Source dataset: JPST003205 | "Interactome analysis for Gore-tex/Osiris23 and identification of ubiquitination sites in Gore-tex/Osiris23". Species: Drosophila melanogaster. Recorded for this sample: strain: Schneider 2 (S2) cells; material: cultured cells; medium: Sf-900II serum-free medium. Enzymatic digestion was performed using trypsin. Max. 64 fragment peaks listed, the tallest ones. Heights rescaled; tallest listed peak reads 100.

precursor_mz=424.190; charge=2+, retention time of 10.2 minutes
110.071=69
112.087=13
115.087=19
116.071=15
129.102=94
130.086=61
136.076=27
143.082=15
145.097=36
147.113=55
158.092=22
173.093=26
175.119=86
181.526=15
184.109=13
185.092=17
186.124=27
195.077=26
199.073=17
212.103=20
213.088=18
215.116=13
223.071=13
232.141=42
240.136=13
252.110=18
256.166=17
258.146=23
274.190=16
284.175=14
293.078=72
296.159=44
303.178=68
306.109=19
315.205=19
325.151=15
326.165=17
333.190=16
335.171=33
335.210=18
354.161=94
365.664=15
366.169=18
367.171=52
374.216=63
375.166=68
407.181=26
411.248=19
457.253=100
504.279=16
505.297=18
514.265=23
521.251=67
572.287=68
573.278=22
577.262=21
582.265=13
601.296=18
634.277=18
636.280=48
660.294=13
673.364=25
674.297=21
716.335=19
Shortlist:
* NPDM[+15.9949]AAGR - high
Mods: oxidation on M4; Formula: C32H54N12O13S; Monoisotopic mass: 846.3654 Da; Share of listed intensity explained: 33%; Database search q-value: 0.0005; From protein: Eukaryotic translation initiation factor 2 subunit 2 (eIF2beta, P41375); Residues: 170-177; Species: Drosophila melanogaster
Ion assignments:
457.253: y(5)-CH4SO
175.119: y(1)
303.178: y(3)
521.251: y(5)
374.216: y(4)
367.171: y(7) 2+
636.280: y(6)
232.141: y(2)
335.171: y(7)-CH4SO 2+
195.077: b(2)-NH3
158.092: y(1)-NH3
212.103: b(2)
184.109: a(2)
112.087: R-NH3 immonium
215.116: y(2)-NH3